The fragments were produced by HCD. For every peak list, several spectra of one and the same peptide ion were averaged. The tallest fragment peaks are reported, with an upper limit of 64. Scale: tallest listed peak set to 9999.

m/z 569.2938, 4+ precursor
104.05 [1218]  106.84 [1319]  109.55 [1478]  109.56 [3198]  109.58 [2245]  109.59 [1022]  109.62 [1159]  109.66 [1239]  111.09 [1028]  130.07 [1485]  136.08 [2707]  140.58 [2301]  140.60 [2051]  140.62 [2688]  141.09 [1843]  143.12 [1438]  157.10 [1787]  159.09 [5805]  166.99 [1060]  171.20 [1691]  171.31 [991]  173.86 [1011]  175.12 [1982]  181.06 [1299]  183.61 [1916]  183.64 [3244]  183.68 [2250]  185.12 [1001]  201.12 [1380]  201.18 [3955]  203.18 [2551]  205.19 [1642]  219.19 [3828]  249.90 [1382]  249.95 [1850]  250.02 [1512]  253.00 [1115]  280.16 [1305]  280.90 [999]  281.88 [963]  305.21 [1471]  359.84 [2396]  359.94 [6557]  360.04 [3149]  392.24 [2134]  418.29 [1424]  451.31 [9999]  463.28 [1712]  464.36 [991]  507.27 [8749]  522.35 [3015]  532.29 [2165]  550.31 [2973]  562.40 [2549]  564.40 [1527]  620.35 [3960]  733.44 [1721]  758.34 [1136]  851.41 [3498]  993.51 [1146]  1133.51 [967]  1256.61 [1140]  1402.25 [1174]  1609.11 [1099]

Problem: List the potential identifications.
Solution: (itraq8)-SASWDAAVQDMEDLK(itraq8)
Confidence: 0.99

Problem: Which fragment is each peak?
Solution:
| m/z | ion |
|---|---|
| 451.31 | y1 |
| 564.40 | y2 |
| 392.24 | b1 |
| 463.28 | b2 |
| 550.31 | b3 |
| 851.41 | b5 |
| 532.29 | b3-18 |
| 104.05 | imm(M) |
| 159.09 | imm(W) |
| 305.21 | cleaved tag |

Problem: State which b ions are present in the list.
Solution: b1, b2, b3 and b5.

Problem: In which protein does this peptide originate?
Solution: Organellar oligopeptidase A, chloroplastic/mitochondrial (OOP, Q94AM1), residues 398 to 412.

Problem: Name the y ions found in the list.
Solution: y1 and y2.

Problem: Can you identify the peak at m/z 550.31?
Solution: m/z 550.31 corresponds to b3, i.e. the first 3 residues (SAS), charge 1+.